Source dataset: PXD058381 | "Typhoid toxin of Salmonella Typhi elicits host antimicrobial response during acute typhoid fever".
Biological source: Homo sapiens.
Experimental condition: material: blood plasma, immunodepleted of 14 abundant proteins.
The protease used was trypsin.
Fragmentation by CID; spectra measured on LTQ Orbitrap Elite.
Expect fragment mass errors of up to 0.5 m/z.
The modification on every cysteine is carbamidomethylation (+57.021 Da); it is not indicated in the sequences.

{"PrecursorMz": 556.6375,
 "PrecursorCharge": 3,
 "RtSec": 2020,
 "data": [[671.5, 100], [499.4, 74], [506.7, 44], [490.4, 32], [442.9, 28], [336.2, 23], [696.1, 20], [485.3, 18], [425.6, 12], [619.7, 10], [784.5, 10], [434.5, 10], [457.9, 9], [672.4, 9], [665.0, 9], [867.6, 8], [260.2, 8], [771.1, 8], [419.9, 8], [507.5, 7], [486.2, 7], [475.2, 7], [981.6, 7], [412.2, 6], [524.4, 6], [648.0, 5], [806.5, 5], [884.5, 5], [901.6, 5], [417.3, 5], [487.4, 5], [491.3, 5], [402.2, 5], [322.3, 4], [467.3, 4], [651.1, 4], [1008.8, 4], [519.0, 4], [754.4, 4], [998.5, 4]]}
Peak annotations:
ion	m/z
y2 +IK	260.2
y6	671.5
y6++	336.2
y7 +L	784.5
b7	884.5
b7++	442.9
b8++ +L	499.4
b6-NH3	754.4
b8-H2O++	490.4
b12-H2O++	696.1
y4-H2O or a4	485.3
y6 iso1	672.4
What it could be:
* QQQKEELLPAQDIK (strong, 85%)
Modified residues: none | Molecular formula: C72H122N20O25 | Share of listed intensity explained: 60% | Bond coverage: 3 of 13 | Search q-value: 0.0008 | Protein match: Complement factor B (CFB, P00751) | Location: 616-629 | Neutral mass: 1666.891 Da | Cleavage: one end was not made by the enzyme | Order not fixed by the main ion series: Q1-L7, P9-D12, I13-K14